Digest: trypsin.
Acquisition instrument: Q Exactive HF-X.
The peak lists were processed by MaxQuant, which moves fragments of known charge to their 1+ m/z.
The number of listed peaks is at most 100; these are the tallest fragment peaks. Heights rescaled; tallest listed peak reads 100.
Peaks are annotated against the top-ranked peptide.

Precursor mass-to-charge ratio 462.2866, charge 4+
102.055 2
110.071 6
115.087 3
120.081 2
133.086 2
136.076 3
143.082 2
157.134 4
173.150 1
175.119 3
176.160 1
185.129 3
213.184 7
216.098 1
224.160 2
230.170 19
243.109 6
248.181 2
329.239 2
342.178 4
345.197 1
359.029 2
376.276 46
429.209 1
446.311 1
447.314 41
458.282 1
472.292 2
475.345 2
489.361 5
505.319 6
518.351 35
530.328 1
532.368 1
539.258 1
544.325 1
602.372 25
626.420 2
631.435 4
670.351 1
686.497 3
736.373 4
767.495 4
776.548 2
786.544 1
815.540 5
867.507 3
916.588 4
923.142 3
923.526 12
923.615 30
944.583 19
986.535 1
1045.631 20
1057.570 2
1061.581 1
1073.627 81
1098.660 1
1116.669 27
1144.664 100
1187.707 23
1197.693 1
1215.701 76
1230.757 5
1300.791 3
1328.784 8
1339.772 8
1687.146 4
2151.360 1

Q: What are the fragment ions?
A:
y1	376.276
y2	447.314
y2(2+)	224.160
y3	518.351
y4	631.435
b1	329.239
b2	686.497
b3	815.540
b4	944.583
b5	1073.627
b6	1144.664
b7	1215.701
b8	1328.784
b7-18	1197.693
a4	916.588
a5	1045.631
a6	1116.669
a7	1187.707
a8	1300.791
int AA-28	115.087
int AA	143.082
int AL-28	157.134
int AL	185.129
E immonium	102.055
intact tag	230.170

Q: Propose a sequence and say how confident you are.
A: [TMT6plex]-VK[TMT6plex]EEEAALAAK[TMT6plex] (99%)

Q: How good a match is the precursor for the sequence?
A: Calculated m/z 462.2868 implies an error of -0.4 ppm.